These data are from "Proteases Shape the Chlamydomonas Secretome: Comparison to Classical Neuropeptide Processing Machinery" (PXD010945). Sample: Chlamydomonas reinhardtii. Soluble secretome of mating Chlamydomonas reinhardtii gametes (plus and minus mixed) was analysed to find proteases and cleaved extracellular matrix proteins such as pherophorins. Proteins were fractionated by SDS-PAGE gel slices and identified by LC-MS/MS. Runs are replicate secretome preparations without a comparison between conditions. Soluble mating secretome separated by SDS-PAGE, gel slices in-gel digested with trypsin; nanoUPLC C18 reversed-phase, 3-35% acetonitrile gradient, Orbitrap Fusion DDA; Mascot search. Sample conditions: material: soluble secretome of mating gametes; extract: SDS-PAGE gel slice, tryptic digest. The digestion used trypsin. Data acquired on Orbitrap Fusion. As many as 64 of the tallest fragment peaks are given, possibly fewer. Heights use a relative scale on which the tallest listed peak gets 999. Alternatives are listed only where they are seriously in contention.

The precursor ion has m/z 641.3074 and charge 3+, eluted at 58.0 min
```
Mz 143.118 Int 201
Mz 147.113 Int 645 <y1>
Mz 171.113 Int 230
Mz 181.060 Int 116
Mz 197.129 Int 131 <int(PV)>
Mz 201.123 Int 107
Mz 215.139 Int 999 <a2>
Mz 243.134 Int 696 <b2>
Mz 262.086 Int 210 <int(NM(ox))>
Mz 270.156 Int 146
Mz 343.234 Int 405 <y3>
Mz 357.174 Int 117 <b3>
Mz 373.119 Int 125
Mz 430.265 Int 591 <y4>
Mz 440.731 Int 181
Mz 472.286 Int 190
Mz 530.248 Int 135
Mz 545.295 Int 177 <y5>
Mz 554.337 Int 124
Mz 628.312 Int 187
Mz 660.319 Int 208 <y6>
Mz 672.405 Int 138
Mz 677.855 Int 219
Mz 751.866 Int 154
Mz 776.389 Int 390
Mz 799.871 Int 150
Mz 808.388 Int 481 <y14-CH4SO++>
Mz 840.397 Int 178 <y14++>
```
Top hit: LENM(ox)VM(ox)LNERDDSPVK [99%]
Intensity explained: 63%
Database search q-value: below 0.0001
Source protein: Protein kinase domain-containing protein (CHLRE_10g457700v5, A0A2K3DBM5)
Location: 152-167
Species: Chlamydomonas reinhardtii
Measured neutral mass: 1920.900 Da